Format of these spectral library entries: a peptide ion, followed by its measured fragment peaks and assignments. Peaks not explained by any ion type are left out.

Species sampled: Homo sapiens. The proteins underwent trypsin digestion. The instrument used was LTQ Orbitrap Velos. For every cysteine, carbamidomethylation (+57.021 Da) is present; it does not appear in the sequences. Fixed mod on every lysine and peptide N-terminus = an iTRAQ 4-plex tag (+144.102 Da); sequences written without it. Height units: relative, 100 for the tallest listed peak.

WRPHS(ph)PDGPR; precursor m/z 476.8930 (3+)
110.071   21 "immonium H"; 112.087   9 "immonium R-NH3"; 145.108   24 "cleaved tag"; 175.119   47 "y1"; 329.193   100 "y3"; 361.205   16 "b4^2"; 395.715   79 "b5-H3PO4^2"; 501.755   48 "b7-H3PO4^2"
502.256   56 "b7-H3PO4^2 13C"; 530.263   12 "b8-H3PO4^2"; 530.766   15 "b8-H3PO4^2 13C"; 541.272   54 "y5"; 610.296   13 "y6-H3PO4"
Est. probability: 98%